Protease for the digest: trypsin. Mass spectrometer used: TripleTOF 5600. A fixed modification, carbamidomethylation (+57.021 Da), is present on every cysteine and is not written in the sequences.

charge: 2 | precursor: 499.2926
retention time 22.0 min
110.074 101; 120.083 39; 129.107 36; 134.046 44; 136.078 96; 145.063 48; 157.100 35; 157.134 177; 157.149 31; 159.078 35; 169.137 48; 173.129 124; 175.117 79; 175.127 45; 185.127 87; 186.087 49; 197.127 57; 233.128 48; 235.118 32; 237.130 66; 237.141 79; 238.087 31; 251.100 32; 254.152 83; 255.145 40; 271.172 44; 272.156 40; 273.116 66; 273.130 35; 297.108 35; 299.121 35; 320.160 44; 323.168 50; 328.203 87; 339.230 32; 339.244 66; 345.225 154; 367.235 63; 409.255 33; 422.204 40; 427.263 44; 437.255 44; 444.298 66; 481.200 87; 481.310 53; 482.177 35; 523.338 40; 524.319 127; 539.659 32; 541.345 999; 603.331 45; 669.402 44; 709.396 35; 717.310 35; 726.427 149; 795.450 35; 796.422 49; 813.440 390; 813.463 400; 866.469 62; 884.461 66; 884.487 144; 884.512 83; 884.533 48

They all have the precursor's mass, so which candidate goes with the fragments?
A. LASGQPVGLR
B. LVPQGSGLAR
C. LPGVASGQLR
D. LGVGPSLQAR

LASGQPVGLR, option A.

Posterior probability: 99%
Assigned peaks: 541.35 -> y5+ | 813.46 -> y8+ | 157.13 -> a2+ | 345.23 -> y3+ | 726.43 -> y7+ | 884.49 -> y9+ | 524.32 -> y5-NH3+ | 185.13 -> b2+ | 328.20 -> y3-NH3+ | 254.15 -> b3-H2O+ | 175.12 -> y1+ | 444.30 -> y4+ | 273.12 -> internal-SGQ | 367.24 -> internal-PVGL | 866.47 -> y9-H2O+ | 197.13 -> internal-PV | 796.42 -> y8-NH3+ | 186.09 -> internal-GQ | 669.40 -> y6+ | 427.26 -> y4-NH3+ | 271.17 -> y5++ | 272.16 -> b3+ | 709.40 -> y7-NH3+ | 795.45 -> y8-H2O+ | 159.08 -> internal-AS